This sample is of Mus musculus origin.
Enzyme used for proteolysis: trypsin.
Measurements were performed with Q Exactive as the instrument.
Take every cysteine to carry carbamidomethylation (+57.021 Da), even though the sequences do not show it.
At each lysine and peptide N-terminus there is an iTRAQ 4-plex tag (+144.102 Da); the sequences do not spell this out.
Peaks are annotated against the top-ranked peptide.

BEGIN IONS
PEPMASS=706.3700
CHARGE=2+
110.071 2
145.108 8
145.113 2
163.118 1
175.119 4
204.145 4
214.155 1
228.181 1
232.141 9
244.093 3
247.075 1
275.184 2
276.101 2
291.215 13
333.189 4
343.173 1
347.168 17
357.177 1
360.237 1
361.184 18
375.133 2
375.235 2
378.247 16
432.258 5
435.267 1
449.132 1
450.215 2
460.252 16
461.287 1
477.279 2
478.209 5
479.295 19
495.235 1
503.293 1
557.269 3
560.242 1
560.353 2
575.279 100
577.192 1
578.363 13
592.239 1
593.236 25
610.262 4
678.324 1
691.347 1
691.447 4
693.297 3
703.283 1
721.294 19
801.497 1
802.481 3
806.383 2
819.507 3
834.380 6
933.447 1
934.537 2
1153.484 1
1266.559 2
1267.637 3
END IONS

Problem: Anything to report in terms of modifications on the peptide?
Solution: Nope.

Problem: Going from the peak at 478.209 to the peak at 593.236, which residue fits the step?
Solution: The difference is 115.027, which corresponds to aspartate (D), residue mass 115.027.

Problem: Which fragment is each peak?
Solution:
whole tag: 145.108
a1: 204.145
b1: 232.141
DQ internal: 244.093
DM internal: 247.075
y1: 291.215
b2: 347.168
DQI internal: 357.177
y2-H2O: 360.237
MDQ internal: 375.133
y2: 378.247
a3: 450.215
y3-H2O: 461.287
b3: 478.209
y3: 479.295
y4-H2O: 560.353
y4: 578.363
b4: 593.236
y5: 691.447
a5: 693.297
b5-H2O: 703.283
b5: 721.294
y6-H2O: 801.497
y6-NH3: 802.481
a6: 806.383
y6: 819.507
b6: 834.380
b7: 933.447
y7: 934.537

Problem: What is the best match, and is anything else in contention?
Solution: SDMDQIVTSK [0.99]

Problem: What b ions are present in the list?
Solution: b1, b2, b3, b4, b5, b6 and b7.

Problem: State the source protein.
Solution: Protein Niban 1 (Niban1, Q3UW53), residues 310 to 319.